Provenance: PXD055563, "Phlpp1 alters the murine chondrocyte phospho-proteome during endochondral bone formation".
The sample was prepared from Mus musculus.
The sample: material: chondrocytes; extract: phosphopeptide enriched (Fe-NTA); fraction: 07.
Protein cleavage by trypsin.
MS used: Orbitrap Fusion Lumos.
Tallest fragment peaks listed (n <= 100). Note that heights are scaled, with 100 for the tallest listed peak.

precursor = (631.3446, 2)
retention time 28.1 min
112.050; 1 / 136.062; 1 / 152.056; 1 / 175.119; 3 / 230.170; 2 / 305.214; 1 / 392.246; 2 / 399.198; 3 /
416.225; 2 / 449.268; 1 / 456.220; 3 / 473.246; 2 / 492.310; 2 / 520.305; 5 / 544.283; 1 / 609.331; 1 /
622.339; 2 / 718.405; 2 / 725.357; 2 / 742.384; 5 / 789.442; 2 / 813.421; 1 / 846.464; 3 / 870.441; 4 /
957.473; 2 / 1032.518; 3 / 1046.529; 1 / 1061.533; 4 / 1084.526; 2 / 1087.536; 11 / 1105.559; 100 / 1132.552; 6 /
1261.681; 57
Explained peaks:
* 175.119 = y1+ +R
* 416.225 = y4+ +PGS
* 473.246 = y5+ +G
* 544.283 = y6+ +A
* 742.384 = y8+ +PT
* 813.421 = y9+ +A
* 870.441 = y10+ +G
* 392.246 = b1+ +[+304.2071]-S
* 449.268 = b2+ +G
* 520.305 = b3+ +A
* 718.405 = b5+ +PT
* 789.442 = b6+ +A
* 846.464 = b7+ +G
* 399.198 = y4-NH3+
* 456.220 = y5-NH3+
* 725.357 = y8-NH3+
* 492.310 = a3+
* 622.339 = p-H2O++
* 1261.681 = p+
* 305.214 = cleaved tag
Peptide call: [+304.2071]-SGAPTAGPGSR [near certain]
PTMs: a TMTpro tag on the N-terminus; Elemental formula: C46[13C]7H89N15[15N]2O18; Theoretical neutral mass: 1260.6747 Da; Matched intensity: 43%; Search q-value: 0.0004; Protein: T-complex protein 1 subunit delta (Cct4, P80315); Order not fixed by the main ion series: P4-T5, P8-S10